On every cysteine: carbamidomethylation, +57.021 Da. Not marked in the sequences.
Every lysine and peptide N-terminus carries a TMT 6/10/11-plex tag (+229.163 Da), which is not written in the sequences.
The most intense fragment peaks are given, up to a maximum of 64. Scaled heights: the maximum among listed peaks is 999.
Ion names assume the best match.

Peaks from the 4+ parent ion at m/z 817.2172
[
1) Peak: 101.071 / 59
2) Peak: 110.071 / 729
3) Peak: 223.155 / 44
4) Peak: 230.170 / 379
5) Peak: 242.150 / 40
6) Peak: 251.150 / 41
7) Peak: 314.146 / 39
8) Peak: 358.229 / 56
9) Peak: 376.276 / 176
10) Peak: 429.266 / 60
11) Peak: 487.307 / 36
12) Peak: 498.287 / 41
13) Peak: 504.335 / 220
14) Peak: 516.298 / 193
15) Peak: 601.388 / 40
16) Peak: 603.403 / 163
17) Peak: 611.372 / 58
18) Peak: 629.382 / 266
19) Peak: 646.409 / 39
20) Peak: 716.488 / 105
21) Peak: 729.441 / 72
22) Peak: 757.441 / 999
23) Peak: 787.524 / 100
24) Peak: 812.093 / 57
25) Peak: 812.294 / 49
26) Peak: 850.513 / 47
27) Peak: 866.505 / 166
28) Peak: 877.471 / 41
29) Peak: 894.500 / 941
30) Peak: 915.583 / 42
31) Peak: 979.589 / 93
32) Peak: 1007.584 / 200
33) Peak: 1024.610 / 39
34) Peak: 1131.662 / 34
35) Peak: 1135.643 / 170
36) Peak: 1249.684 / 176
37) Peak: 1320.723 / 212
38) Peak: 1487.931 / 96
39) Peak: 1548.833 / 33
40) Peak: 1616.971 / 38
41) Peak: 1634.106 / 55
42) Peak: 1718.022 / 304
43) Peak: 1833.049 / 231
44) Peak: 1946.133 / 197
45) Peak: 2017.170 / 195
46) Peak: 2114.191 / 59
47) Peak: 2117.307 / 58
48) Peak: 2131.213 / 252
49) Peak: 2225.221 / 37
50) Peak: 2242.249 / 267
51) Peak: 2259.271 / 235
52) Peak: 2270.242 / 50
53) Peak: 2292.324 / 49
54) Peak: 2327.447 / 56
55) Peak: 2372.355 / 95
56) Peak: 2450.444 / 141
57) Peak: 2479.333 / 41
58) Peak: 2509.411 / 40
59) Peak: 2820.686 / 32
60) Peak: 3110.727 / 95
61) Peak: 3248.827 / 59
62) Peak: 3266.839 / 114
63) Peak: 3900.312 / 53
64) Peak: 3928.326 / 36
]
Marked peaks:
  376.28 y(1)
  504.34 y(2)
  603.40 y(3)
  716.49 y(4)
  787.52 y(5)
  915.58 y(6)
  1487.93 y(9)
  1616.97 y(10)
  1718.02 y(11)
  1833.05 y(12)
  1946.13 y(13)
  2017.17 y(14)
  2131.21 y(15)
  2259.27 y(16)
  2372.36 y(17)
  2509.41 y(18)
  358.23 b(1)
  429.27 b(2)
  516.30 b(3)
  629.38 b(4)
  757.44 b(5)
  894.50 b(6)
  1007.58 b(7)
  1135.64 b(8)
  1249.68 b(9)
  1320.72 b(10)
  1548.83 b(12)
  2479.33 b(18)
  487.31 y(2)-NH3
  850.51 y(11)-H2O²⁺
  2114.19 y(15)-NH3
  2242.25 y(16)-NH3
  498.29 b(3)-H2O
  611.37 b(4)-H2O
  877.47 b(6)-NH3
  601.39 a(4)
  729.44 a(5)
  866.51 a(6)
  979.59 a(7)
  223.16 internal-HI-CO
  242.15 internal-IQ
  251.15 internal-HI
  314.15 internal-QNA
  101.07 Q immonium
  110.07 H immonium
  230.17 intact tag
Call: QASIQHIQNAIDTEKSQQALVQK [0.99]
Formula: C133[13C]12H244N37[15N]3O44
Calculated mass: 3264.8399 Da
Precursor error: -0.1 ppm
Matched intensity: 88%
Bond coverage: 20 of 22
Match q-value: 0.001
Protein: ATP synthase peripheral stalk subunit b, mitochondrial (ATP5PB, P24539)
Neutral mass: 3264.840 Da
Order not shown by the fragments: K15-Q17

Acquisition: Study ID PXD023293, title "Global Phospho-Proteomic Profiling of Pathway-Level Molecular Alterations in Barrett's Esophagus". The specimen is from Homo sapiens. Recorded for this sample: material: esophageal biopsy; multiplexed: Barrett's esophagus, paired adjacent normal and non-Barrett's control biopsies. The digest was prepared with trypsin. The peptides were measured on Q Exactive HF-X. The peak lists were processed by MaxQuant, which moves fragments of known charge to their 1+ m/z.